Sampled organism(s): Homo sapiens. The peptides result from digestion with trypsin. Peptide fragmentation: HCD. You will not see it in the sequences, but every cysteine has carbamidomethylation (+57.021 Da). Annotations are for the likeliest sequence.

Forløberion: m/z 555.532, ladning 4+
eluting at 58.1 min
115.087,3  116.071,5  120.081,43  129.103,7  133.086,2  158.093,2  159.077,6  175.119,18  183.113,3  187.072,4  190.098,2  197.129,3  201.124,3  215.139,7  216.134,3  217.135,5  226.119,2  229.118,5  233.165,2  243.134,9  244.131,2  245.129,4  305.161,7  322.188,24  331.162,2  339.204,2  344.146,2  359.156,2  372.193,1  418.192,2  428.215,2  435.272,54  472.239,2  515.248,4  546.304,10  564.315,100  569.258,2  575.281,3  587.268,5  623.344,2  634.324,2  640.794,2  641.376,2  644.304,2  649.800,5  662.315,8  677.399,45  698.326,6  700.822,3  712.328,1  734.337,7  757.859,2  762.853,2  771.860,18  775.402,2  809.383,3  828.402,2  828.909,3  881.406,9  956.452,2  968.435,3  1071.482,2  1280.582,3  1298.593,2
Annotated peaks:
y1 175.119
y2 322.188
y3 435.272
y4 564.315
y5 677.399
y5^2 339.204
b2 229.118
b3 344.146
b4 472.239
b5 587.268
b6 734.337
b7 881.406
b8 968.435
b11 1298.593
b11^2 649.800
b12^2 698.326
b13^2 771.860
b14^2 828.402
y1-NH3 158.093
y2-NH3 305.161
y4-H2O 546.304
b5-H2O 569.258
b6-NH3^2 359.156
b11-H2O 1280.582
b11-H2O^2 640.794
b13-H2O^2 762.853
a2 201.124
int. LE-CO 215.139
int. SK 216.134
int. PF-CO 217.135
int. LE 243.134
int. DK 244.131
int. PF 245.129
int. KSD 331.162
int. SKSD 418.192
int. KSDP 428.215
imm(F) 120.081
b14^2 M+1 828.909
Sequences that fit:
1. LDDKDFFSKSDPFLEIFR 0.99
Elemental formula: C104H151N23O31
Monoisotopic mass: 2218.0946 Da
Explained intensity: 85%
Bond coverage: 14 of 17
From protein: Copine-4 (CPNE4, Q96A23)
Protein positions: 166-183
Taxon: Homo sapiens
Measured neutral mass: 2218.099 Da
Order not shown by the fragments: L1-D2, K9-D11